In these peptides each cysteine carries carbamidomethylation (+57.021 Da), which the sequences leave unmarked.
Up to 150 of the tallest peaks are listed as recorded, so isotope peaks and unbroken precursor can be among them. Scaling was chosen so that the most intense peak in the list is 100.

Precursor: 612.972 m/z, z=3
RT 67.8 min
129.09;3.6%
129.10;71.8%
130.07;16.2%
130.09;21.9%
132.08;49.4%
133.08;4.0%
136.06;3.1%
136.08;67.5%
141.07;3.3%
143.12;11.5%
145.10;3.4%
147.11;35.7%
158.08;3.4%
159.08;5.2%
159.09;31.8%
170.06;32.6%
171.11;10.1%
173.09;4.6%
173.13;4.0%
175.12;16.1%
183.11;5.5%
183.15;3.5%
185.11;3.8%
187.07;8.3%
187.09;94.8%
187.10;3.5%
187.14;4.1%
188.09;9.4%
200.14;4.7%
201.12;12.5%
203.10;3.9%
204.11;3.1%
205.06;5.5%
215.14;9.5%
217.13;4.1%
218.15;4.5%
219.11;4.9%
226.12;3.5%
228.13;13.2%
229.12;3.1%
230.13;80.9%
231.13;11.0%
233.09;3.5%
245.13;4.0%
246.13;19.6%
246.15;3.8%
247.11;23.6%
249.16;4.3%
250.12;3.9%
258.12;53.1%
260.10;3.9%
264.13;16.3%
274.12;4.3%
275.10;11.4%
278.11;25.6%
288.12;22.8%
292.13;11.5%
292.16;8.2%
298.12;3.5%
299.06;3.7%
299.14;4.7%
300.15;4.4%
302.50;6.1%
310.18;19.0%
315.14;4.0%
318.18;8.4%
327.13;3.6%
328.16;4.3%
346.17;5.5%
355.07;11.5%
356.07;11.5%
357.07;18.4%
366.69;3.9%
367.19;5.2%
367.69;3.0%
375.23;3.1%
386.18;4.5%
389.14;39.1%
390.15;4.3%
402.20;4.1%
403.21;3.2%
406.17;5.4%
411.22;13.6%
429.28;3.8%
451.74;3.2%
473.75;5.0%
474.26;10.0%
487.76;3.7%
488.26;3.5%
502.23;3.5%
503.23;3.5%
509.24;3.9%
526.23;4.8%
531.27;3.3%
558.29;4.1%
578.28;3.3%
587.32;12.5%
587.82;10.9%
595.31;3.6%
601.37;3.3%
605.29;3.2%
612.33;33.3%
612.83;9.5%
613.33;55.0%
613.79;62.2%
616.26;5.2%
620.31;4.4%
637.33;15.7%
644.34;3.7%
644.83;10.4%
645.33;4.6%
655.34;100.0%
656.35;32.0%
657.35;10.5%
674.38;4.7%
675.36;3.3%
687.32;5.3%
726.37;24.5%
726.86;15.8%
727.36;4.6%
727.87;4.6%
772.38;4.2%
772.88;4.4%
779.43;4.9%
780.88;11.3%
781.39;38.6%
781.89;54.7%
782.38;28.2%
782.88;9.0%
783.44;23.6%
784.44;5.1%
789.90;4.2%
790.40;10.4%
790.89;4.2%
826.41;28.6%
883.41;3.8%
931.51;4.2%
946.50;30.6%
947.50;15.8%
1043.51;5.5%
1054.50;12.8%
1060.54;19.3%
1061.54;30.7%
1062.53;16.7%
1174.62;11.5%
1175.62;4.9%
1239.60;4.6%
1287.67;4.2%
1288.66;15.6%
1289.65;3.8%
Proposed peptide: AWQYN[Deamidated]LNYKPFTYK
Estimated confidence: very likely, 85%
Next best: AWQYNLN[Deamidated]YKPFTYK [long shot, 10%]
The fragments leave the site open.
Modified residues: deamidation on N5 | Chemical formula: C90H121N19O23 | Monoisotopic mass: 1835.8883 Da | Bond coverage: 12 of 13 | Neutral mass: 1835.894 Da
Ion assignments, taking the likeliest candidate: 129.10 y1-H2O, 130.09 y1-NH3, 136.08 imm. Y, 147.11 y1, 159.09 imm. W, 200.14 int(LN-CO), 201.12 int(N[Deamidated]L-CO), 217.13 int(PF-CO), 228.13 int(LN), 229.12 int(N[Deamidated]L), 230.13 a2, 231.13 a2 isotope, 245.13 int(PF), 250.12 int(NY-CO), 258.12 b2, 264.13 int(QY-CO), 278.11 int(NY), 292.13 int(QY), 292.16 y2-H2O, 310.18 y2, 328.16 int(PFT-H2O), 346.17 int(PFT), 386.18 b3, 411.22 y3, 473.75 y7 2+, 509.24 int(PFTY), 558.29 y4, 587.32 y9 2+, 587.82 y9 2+ isotope, 637.33 y5-H2O, 644.83 y10 2+, 645.33 y10 2+ isotope, 655.34 y5, 656.35 y5 isotope, 657.35 y5 2nd isotope, 726.37 y11 2+, 781.39 y12-H2O 2+, 781.89 y12-H2O 2+ isotope, 782.38 y12-H2O 2+ 2nd isotope, 782.88 y12-H2O 2+ 3rd isotope, 783.44 y6, 784.44 y6 isotope, 790.40 y12 2+, 790.89 y12 2+ isotope, 946.50 y7, 947.50 y7 isotope, 1043.51 y8-NH3, 1060.54 y8, 1288.66 y10, 1289.65 y10 isotope

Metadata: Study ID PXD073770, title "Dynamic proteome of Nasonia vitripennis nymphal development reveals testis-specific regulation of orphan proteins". This one is from Nasonia vitripennis. Cleaved with trypsin. Instrument for these spectra: Q Exactive HF.